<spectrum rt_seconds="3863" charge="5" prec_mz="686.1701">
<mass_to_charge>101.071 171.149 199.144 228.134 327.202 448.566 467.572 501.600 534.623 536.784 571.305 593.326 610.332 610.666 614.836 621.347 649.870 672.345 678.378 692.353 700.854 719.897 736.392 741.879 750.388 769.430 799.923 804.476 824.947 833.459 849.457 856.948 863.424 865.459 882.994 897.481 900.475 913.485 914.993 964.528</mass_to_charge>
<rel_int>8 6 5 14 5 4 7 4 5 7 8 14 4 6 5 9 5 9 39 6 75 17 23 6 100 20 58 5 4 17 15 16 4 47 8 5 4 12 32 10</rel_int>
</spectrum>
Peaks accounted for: y9 2+ 536.784, y10 2+ +L 593.326, y11 2+ +L 649.870, y12 2+ +G 678.378, y13 3+ +M[Oxidation] 501.600, y14 3+ +V 534.623, y15 2+ +Q 865.459, y16 2+ +V 914.993, y16 3+ 610.332, y17 2+ +V 964.528, b5 621.347, b8 +AHA 900.475, b11 2+ +TLN 614.836, b12 2+ +D 672.345, b12 3+ 448.566, b13 2+ +G 700.854, b13 3+ 467.572, b14 2+ +V 750.388, b15 2+ +V 799.923, b16 2+ +V 849.457, b17 2+ +Q 913.485, y15-CH4SO 2+ 833.459, y15-NH3 2+ 856.948, y16-CH4SO 2+ 882.994, b14-NH3 2+ 741.879, int(VV-CO) 171.149, int(VV) 199.144, int(LN) 228.134, int(VVQ) 327.202, imm(Q) 101.071, y16 3+ isotope 610.666
Putative peptide: IRHVDAHATLNDGVVVQVM[Oxidation]GLLSNNNQALRR
P(correct): 90%
Alternatives: -
PTMs: oxidation on M19; Calculated mass: 3425.8062 Da; Mass error: +2.3 ppm; Cleavages seen: 14 of 30; Organism: Homo sapiens; Neutral mass: 3425.814 Da

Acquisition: The sample was obtained from Homo sapiens. Tryptic digests of Jurkat lysates; K-GG peptide immunoprecipitation with crosslinked antibody; offline basic reversed-phase fractionation (8 fractions) for SILAC samples; LC-MS/MS on Q Exactive. The sample was digested using trypsin. The spectra were recorded with HCD fragmentation.